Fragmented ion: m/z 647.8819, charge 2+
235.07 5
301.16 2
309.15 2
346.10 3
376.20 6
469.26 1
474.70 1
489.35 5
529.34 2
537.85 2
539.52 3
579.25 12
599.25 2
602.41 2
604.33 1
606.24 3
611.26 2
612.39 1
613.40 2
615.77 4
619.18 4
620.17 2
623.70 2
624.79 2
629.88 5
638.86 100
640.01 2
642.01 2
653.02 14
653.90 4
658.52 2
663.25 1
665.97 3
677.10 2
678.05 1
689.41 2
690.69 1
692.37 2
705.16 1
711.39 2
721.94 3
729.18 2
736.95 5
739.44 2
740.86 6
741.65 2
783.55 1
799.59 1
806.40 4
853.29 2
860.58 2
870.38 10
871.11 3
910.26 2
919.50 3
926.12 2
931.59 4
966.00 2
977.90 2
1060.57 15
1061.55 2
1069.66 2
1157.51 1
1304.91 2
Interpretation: HPEELSLLK(+229.16) - 0.99
Formula: C56[13C]4H100N13[15N]O17; Theoretical neutral mass: 1293.7495 Da; Intensity explained: 56%; Bond coverage: 7 of 8; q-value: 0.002; Source protein: Fermitin family homolog 2 (FERMT2, Q96AC1); Residues: 134-142; Taxon: Homo sapiens; Measured neutral mass: 1293.749 Da; Residues whose order the peaks leave open: E4-L5
Ion assignments:
- 638.86: precursor-H2O++
- 1060.57: y7
- 579.25: y8++
- 376.20: y1
- 489.35: y2
- 235.07: b2
- 806.40: b7
- 931.59: y6
- 919.50: b8
- 346.10: b3-H2O
- 606.24: b5
- 689.41: y4
- 602.41: y3
- 1061.55: y7 M+1

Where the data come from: Species: Homo sapiens. Cleavage enzyme: trypsin. Fragmentation by CID; spectra measured on Orbitrap Fusion. Low-resolution MS/MS; allow 0.5 m/z on fragment masses.